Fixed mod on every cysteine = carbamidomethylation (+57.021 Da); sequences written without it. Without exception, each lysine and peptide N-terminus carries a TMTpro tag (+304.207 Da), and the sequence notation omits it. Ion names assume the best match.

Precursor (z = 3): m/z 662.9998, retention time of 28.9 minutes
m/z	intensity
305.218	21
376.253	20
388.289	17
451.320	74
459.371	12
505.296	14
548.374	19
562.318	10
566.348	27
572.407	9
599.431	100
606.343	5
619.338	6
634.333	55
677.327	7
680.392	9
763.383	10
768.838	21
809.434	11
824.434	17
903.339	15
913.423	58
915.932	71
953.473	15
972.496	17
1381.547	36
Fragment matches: 451.320 [y1 +K]; 566.348 [y2 +D]; 824.434 [y4 +EE]; 953.473 [y5 +E]; 677.327 [y8²⁺ +ERD]; 376.253 [b1 +A]; 505.296 [b2 +E]; 634.333 [b3 +E]; 763.383 [b4 +E]; 768.838 [b10²⁺]; 606.343 [a3]
ID: AEEERDEEEDK, probability 90%
Monoisotopic mass: 1985.9675 Da; Mass error: +5.1 ppm; Matched intensity: 39%; Measured neutral mass: 1985.978 Da; Order taken from the database: R5-D6

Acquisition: This sample is of Homo sapiens origin. Recorded for this sample: run type: fraction series; extract: whole proteome (no phospho-enrichment); tmt channels: vehicle (DMSO) or ALK inhibitor (AL1), monoculture or coculture with fibroblasts, 4 replicates each; fraction: 19. Protease used: trypsin. MS instrument: Q Exactive.